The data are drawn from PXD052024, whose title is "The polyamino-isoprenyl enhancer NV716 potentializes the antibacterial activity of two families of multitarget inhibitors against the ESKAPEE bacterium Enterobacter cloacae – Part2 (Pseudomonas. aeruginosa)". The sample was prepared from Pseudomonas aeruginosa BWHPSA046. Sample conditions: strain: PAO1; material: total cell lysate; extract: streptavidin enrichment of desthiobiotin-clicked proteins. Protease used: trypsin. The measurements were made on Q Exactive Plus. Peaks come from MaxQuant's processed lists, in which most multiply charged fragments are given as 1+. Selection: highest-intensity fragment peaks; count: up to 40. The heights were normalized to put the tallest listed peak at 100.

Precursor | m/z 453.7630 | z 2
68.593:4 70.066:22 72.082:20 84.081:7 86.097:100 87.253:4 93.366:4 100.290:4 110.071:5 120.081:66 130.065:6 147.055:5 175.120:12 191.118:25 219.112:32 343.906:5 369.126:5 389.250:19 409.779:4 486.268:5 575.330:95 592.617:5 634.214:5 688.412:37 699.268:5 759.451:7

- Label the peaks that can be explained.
  175.120 [y1+ +R], 389.250 [y3+ +LT], 575.330 [y4+ +W], 688.412 [y5+ +I], 759.451 [y6+ +A], 219.112 [b2+ +FA], 191.118 [a2+], 86.097 [imm. L/I], 120.081 [imm. F]

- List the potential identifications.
  FAIWLTR (confident, 99%)

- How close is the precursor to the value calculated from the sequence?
  -1.0 ppm, based on a calculated m/z of 453.7634.

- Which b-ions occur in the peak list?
  b2.

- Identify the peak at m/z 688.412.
  The peak at m/z 688.412 comes from y5+, that is, the last 5 residues (IWLTR), charge 1+.